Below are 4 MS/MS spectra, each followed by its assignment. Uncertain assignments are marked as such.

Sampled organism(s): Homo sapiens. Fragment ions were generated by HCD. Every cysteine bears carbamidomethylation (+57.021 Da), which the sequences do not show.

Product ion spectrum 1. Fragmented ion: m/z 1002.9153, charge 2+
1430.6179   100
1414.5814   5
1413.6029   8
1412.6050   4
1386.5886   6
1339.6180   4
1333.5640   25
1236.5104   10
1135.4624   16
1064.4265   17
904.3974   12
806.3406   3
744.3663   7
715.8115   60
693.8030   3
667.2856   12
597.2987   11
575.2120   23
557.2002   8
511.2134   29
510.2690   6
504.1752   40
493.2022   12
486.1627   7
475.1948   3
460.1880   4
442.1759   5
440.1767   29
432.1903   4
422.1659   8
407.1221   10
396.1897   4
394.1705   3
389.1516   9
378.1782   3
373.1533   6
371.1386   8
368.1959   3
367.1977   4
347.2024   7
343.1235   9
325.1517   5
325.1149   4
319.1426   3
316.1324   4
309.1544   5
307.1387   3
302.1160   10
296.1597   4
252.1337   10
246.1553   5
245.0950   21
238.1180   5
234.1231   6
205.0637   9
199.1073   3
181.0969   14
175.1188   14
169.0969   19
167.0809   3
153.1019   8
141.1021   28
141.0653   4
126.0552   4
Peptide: APM[Oxidation]GSDPPTACCFSYTAR
P(correct): 99%
Precursor mass error: -0.8 ppm
Assignments:
1430.6179   100 y12
1414.5814   5 ?
1413.6029   8 ?
1412.6050   4 y12-H2O
1386.5886   6 ?
1339.6180   4 ?
1333.5640   25 y11
1236.5104   10 y10
1135.4624   16 y9
1064.4265   17 y8
904.3974   12 y7
806.3406   3 ?
744.3663   7 y6
715.8115   60 y12(2+)
693.8030   3 ?
667.2856   12 y11(2+)
597.2987   11 y5
575.2120   23 b6
557.2002   8 b6-H2O
511.2134   29 b6-CH4SO
510.2690   6 y4
504.1752   40 internal-PM[Oxidation]GSD
493.2022   12 ?
486.1627   7 ?
475.1948   3 ?
460.1880   4 b5
442.1759   5 b5-H2O
440.1767   29 ?
432.1903   4 a5
422.1659   8 ?
407.1221   10 internal-M[Oxidation]GSD
396.1897   4 b5-CH4SO
394.1705   3 ?
389.1516   9 internal-PM[Oxidation]GS
378.1782   3 ?
373.1533   6 b4
371.1386   8 ?
368.1959   3 ?
367.1977   4 internal-PPTA
347.2024   7 y3
343.1235   9 ?
325.1517   5 ?
325.1149   4 ?
319.1426   3 ?
316.1324   4 b3
309.1544   5 b4-CH4SO
307.1387   3 ?
302.1160   10 internal-PM[Oxidation]G
296.1597   4 internal-PPT
252.1337   10 b3-CH4SO
246.1553   5 y2
245.0950   21 internal-PM[Oxidation]
238.1180   5 ?
234.1231   6 ?
205.0637   9 internal-M[Oxidation]G
199.1073   3 internal-PT
181.0969   14 internal-PT-H2O
175.1188   14 y1
169.0969   19 b2
167.0809   3 ?
153.1019   8 ?
141.1021   28 a2
141.0653   4 ?
126.0552   4 ?

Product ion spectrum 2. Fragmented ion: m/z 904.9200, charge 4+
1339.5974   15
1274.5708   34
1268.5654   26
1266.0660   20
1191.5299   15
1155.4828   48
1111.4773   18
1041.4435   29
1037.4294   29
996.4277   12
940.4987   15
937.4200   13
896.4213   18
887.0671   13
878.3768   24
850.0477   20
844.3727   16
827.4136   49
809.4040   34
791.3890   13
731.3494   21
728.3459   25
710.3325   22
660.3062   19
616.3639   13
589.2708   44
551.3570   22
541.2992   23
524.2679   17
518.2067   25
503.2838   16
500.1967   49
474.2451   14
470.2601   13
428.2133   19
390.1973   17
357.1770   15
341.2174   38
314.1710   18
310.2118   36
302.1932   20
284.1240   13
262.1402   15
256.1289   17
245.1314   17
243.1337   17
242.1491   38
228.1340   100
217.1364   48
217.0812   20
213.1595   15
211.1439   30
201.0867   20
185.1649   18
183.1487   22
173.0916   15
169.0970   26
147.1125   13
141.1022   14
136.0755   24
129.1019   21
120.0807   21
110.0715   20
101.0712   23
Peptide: EATDTPIVIQPASATETTQLTADSHPSYHTDGFN picked at isotope +1
P(correct): 75%
Close rivals: EATDTPIVIQ[Deamidated]PASATETTQLTADSHPSYHTDGFN, probability 15%
Assignments (first sequence):
1339.5974   15 ?
1274.5708   34 y24(2+)
1268.5654   26 ?
1266.0660   20 y24-NH3(2+)
1191.5299   15 ?
1155.4828   48 ?
1111.4773   18 y20(2+)
1041.4435   29 ?
1037.4294   29 y9
996.4277   12 y18(2+)
940.4987   15 b9
937.4200   13 ?
896.4213   18 ?
887.0671   13 ?
878.3768   24 ?
850.0477   20 y24(3+)
844.3727   16 ?
827.4136   49 b8
809.4040   34 b8-H2O
791.3890   13 ?
731.3494   21 ?
728.3459   25 b7
710.3325   22 b7-H2O
660.3062   19 ?
616.3639   13 ?
589.2708   44 ?
551.3570   22 internal-PIVIQ
541.2992   23 ?
524.2679   17 ?
518.2067   25 b5
503.2838   16 ?
500.1967   49 b5-H2O
474.2451   14 ?
470.2601   13 ?
428.2133   19 internal-PASAT
390.1973   17 ?
357.1770   15 ?
341.2174   38 internal-VIQ
314.1710   18 ?
310.2118   36 internal-PIV
302.1932   20 ?
284.1240   13 b3-H2O
262.1402   15 ?
256.1289   17 internal-PAS
245.1314   17 ?
243.1337   17 ?
242.1491   38 ?
228.1340   100 ?
217.1364   48 ?
217.0812   20 ?
213.1595   15 ?
211.1439   30 ?
201.0867   20 b2
185.1649   18 ?
183.1487   22 ?
173.0916   15 a2
169.0970   26 ?
147.1125   13 ?
141.1022   14 ?
136.0755   24 imm Y
129.1019   21 ?
120.0807   21 imm F
110.0715   20 imm H
101.0712   23 imm Q

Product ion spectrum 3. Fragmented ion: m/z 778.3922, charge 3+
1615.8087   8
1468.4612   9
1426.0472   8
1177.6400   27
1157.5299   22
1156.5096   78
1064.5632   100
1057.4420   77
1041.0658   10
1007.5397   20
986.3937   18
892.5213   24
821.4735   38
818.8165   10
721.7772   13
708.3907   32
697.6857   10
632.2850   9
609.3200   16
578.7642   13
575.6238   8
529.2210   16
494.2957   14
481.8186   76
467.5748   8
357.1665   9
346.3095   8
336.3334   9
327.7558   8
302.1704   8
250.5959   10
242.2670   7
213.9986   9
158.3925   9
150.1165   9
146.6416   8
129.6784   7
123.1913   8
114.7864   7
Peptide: SDLESHSTEAVLGDALVDFSLK
P(correct): 90%
Precursor mass error: +4.9 ppm
Assignments:
1615.8087   8 ?
1468.4612   9 ?
1426.0472   8 ?
1177.6400   27 y11
1157.5299   22 ?
1156.5096   78 b11
1064.5632   100 y10
1057.4420   77 b10
1041.0658   10 ?
1007.5397   20 y9
986.3937   18 b9
892.5213   24 y8
821.4735   38 y7
818.8165   10 ?
721.7772   13 ?
708.3907   32 y6
697.6857   10 ?
632.2850   9 ?
609.3200   16 y5
578.7642   13 b11(2+)
575.6238   8 ?
529.2210   16 b10(2+)
494.2957   14 y4
481.8186   76 ?
467.5748   8 ?
357.1665   9 ?
346.3095   8 ?
336.3334   9 ?
327.7558   8 ?
302.1704   8 ?
250.5959   10 ?
242.2670   7 ?
213.9986   9 ?
158.3925   9 ?
150.1165   9 ?
146.6416   8 ?
129.6784   7 ?
123.1913   8 ?
114.7864   7 ?

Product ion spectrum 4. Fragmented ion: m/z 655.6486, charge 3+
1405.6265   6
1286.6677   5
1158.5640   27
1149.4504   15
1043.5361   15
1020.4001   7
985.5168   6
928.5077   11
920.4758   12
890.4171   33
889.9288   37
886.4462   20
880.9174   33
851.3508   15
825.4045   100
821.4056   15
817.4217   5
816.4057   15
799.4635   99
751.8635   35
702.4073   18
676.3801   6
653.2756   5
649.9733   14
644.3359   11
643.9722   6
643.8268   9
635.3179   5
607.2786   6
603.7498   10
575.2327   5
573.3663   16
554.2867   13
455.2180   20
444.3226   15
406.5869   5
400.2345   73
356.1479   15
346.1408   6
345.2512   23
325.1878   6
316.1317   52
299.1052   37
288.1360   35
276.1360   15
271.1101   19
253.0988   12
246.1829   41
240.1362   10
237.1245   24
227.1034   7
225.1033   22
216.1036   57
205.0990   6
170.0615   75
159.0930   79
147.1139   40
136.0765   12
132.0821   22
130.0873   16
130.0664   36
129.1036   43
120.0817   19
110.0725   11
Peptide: WEFSEKDDEPEEVVVK
P(correct): 99%
Precursor mass error: +9.6 ppm
Assignments:
1405.6265   6 ?
1286.6677   5 y11
1158.5640   27 y10
1149.4504   15 b9-NH3
1043.5361   15 y9
1020.4001   7 b8-NH3
985.5168   6 ?
928.5077   11 y8
920.4758   12 ?
890.4171   33 ?
889.9288   37 y15(2+)
886.4462   20 ?
880.9174   33 y15-H2O(2+)
851.3508   15 ?
825.4045   100 y14(2+)
821.4056   15 ?
817.4217   5 ?
816.4057   15 y14-H2O(2+)
799.4635   99 y7
751.8635   35 y13(2+)
702.4073   18 y6
676.3801   6 ?
653.2756   5 ?
649.9733   14 precursor-NH3(3+)
644.3359   11 ?
643.9722   6 ?
643.8268   9 y11(2+)
635.3179   5 y11-NH3(2+)
607.2786   6 ?
603.7498   10 ?
575.2327   5 b9-NH3(2+)
573.3663   16 y5
554.2867   13 internal-PEEVV
455.2180   20 internal-PEEV
444.3226   15 y4
406.5869   5 ?
400.2345   73 y7(2+)
356.1479   15 internal-EPE
346.1408   6 ?
345.2512   23 y3
325.1878   6 ?
316.1317   52 b2
299.1052   37 ?
288.1360   35 a2
276.1360   15 ?
271.1101   19 ?
253.0988   12 ?
246.1829   41 y2
240.1362   10 ?
237.1245   24 ?
227.1034   7 internal-EP
225.1033   22 ?
216.1036   57 ?
205.0990   6 ?
170.0615   75 ?
159.0930   79 imm W
147.1139   40 y1
136.0765   12 ?
132.0821   22 ?
130.0873   16 y1-NH3
130.0664   36 ?
129.1036   43 y1-H2O
120.0817   19 imm F
110.0725   11 ?